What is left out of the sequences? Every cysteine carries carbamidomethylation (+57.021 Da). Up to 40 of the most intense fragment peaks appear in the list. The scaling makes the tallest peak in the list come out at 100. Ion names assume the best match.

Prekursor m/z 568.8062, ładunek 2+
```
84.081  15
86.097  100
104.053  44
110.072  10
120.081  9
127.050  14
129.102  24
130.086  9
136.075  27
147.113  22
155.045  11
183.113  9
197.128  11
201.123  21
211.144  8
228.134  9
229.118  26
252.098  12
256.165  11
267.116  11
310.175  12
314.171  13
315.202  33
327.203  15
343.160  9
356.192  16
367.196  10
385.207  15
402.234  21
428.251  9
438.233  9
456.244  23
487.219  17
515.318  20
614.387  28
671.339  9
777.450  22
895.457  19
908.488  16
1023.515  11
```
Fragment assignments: 147.113 (y1) | 315.202 (y3) | 402.234 (y4) | 515.318 (y5) | 614.387 (y6) | 777.450 (y7) | 908.488 (y8) | 1023.515 (y9) | 229.118 (b2) | 129.102 (y1-H2O) | 130.086 (y1-NH3) | 385.207 (y4-NH3) | 201.123 (a2) | 84.081 (immonium K-NH3) | 86.097 (immonium L/I) | 104.053 (immonium M) | 136.075 (immonium Y)
Suggested sequence: LDMYVLSPAK (prob. 0.99)
Modified residues: none
Chemical formula: C52H85N11O15S
Share of listed intensity explained: 62%
Source protein: Microtubule-associated protein futsch (NEZAVI_LOCUS12962, A0A9P0MW33)
Protein's organism: Nezara viridula

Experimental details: Material from Nezara viridula was analysed. Salivary glands from four mature females dissected, crushed and sonicated in extraction buffer; reduced, alkylated, cleaned up with a 2D Clean-Up Kit, digested in solution with trypsin; LC-MS/MS on Q Exactive Plus, positive ion mode. The sample: material: salivary glands; sex and stage: mature female; extract: soluble protein extract, trypsin digest. Proteins were proteolysed with trypsin. The mass spectrometer was Q Exactive Plus.